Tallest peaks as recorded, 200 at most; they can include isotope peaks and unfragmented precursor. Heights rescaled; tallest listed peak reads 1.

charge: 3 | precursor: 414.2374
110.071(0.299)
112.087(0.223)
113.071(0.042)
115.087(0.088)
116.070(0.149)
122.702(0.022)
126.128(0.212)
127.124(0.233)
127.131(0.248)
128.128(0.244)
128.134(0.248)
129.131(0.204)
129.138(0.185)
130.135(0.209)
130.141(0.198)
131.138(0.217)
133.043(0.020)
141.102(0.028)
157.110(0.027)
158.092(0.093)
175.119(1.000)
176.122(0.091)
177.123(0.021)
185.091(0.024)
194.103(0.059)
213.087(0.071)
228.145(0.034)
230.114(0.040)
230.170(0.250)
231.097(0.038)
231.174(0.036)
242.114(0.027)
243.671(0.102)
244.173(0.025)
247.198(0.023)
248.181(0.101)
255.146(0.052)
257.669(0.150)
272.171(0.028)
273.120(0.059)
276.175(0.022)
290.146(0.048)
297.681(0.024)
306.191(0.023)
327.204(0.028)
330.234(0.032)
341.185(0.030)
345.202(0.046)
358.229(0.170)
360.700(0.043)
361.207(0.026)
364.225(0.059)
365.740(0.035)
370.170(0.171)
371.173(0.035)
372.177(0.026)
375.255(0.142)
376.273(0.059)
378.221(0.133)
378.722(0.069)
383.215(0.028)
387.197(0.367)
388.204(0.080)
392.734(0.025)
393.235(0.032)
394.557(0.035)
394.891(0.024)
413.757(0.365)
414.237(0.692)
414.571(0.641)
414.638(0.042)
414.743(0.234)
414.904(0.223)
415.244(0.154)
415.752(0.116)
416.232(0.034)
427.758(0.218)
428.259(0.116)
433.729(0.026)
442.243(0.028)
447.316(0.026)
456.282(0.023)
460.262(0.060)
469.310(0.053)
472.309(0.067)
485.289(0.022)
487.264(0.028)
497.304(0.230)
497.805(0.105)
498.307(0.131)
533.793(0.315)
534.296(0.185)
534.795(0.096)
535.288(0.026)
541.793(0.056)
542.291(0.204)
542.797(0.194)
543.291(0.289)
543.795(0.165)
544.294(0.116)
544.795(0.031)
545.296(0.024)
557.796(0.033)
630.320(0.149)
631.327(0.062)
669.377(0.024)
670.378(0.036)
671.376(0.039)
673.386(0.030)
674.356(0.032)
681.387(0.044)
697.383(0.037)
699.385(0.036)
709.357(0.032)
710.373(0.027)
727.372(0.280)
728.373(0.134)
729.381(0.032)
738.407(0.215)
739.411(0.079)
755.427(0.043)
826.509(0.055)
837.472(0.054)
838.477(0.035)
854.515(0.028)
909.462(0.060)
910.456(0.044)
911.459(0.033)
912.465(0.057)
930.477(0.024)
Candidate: [TMT6plex]-QRPSGVPDR
Conf.: 99%
Next best: none in contention
Modifications: a TMT 6/10/11-plex tag on the N-terminus
Elemental formula: C49[13C]4H90N17[15N]O16
Theoretical neutral mass: 1239.6887 Da
Precursor mass error: +1.4 ppm
Matched intensity: 70%
Precursor neutral mass: 1239.690 Da
Specificity: one end was not made by the enzyme
Fragment ions: imm R-NH3 112.087, tag reporter 126.128, tag reporter 127.124, tag reporter 127.131, tag reporter 128.128, tag reporter 128.134, tag reporter 129.131, tag reporter 129.138, tag reporter 130.135, tag reporter 130.141, tag reporter 131.138, y1-H2O 157.110, y1-NH3 158.092, y1 175.119, y1 M+1 176.122, y1 M+2 177.123, int. PS 185.091, y3²⁺ 194.103, int. PD 213.087, intact tag 230.170, intact tag M+1 231.174, int. PSG 242.114, b2²⁺ 257.669, y2-NH3 273.120, y2 290.146, b3-NH3²⁺ 297.681, b3²⁺ 306.191, a1 330.234, b1 358.229, y3-NH3 370.170, y3-NH3 M+1 371.173, b5²⁺ 378.221, b5²⁺ M+1 378.722, y3 387.197, y3 M+1 388.204, p³⁺ 414.237, p³⁺ M+1 414.571, p³⁺ M+2 414.904, b6²⁺ 427.758, b6²⁺ M+1 428.259, y8-NH3²⁺ 433.729, y8²⁺ 442.243, b2-NH3 497.304, b2-NH3 M+1 498.307, b8²⁺ 533.793, b8²⁺ M+1 534.296, b8²⁺ M+2 534.795, y5 543.291, y5 M+1 544.294, y5 M+2 545.296, y6 630.320, y6 M+1 631.327, b4-NH3 681.387, y7-H2O 709.357, y7 727.372, y7 M+1 728.373, y7 M+2 729.381, b5-NH3 738.407, b5-NH3 M+1 739.411, b5 755.427, a6 826.509, b6-NH3 837.472, b6-NH3 M+1 838.477, b6 854.515

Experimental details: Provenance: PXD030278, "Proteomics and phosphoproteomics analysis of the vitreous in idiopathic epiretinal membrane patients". Biological source: Homo sapiens. The study characterizes the vitreous proteome and phosphoproteome of patients with idiopathic epiretinal membrane, compared with patients with idiopathic macular hole as controls, to find fibrosis-related biomarkers and therapeutic targets. Samples were TMT-labelled and pooled, with parallel reaction monitoring used for verification. The sample: material: vitreous humor. Digest: trypsin. Tandem mass spectra were obtained on Orbitrap Exploris 480 by means of HCD fragmentation.